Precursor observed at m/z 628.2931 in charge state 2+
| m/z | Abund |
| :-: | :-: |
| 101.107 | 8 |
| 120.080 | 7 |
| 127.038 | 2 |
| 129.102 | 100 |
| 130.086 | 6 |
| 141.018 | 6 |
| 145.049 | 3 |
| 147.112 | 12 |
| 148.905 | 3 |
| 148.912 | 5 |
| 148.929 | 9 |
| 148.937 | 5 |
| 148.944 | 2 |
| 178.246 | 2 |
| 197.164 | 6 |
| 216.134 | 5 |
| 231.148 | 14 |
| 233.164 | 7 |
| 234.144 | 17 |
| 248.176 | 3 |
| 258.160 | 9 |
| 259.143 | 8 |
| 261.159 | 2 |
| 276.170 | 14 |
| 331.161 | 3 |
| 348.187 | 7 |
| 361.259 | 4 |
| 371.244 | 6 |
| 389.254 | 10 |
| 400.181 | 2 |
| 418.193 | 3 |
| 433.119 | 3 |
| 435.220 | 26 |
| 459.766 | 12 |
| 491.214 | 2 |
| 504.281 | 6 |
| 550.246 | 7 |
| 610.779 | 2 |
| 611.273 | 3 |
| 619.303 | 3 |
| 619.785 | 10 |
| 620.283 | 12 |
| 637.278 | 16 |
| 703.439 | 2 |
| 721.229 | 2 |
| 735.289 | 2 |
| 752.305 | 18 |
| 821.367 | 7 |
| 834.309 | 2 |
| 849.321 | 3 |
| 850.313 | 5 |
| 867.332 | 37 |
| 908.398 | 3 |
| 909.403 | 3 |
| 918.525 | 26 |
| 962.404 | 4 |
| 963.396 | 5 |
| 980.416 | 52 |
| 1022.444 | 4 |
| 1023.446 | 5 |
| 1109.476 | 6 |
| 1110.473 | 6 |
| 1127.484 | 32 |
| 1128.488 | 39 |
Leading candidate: KFIDDSDSNSK - 99%
Calculated mass: 1254.5728 Da
Mass error: -0.9 ppm
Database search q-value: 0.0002
Measured neutral mass: 1254.572 Da
Peptide ends: one end was not made by the enzyme
Order taken from the database: none
Identified fragments: 101.107 a1+, 120.080 Imm-F, 129.102 y1-H2O+, 130.086 y1-NH3+, 147.112 y1+, 216.134 y2-H2O+, 233.164 internal FI-CO, 234.144 y2+, 248.176 a2+, 258.160 b2-H2O+, 259.143 b2-NH3+, 261.159 internal FI, 276.170 b2+, 331.161 y3-NH3+, 348.187 y3+, 361.259 a3+, 371.244 b3-H2O+, 389.254 b3+, 418.193 y4-NH3+, 433.119 internal DDSD, 435.220 y4+, 491.214 internal FIDD, 504.281 b4+, 550.246 y5+, 619.303 b5+, 619.785 precursor-NH3++, 620.283 precursor-NH3++ isotope, 637.278 y6+, 752.305 y7+, 821.367 b7+, 849.321 y8-H2O+, 850.313 y8-NH3+, 867.332 y8+, 908.398 b8+, 909.403 b8+ isotope, 962.404 y9-H2O+, 963.396 y9-NH3+, 980.416 y9+, 1022.444 b9+, 1023.446 b9+ isotope, 1109.476 b10+, 1110.473 b10+ isotope, 1127.484 y10+, 1128.488 y10+ isotope

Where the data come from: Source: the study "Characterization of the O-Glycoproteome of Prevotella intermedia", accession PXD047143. The sample was obtained from Prevotella intermedia ATCC 25611 = DSM 20706. Sample conditions: strain: ATCC 25611. Protease: trypsin. Recorded on Orbitrap Fusion Lumos.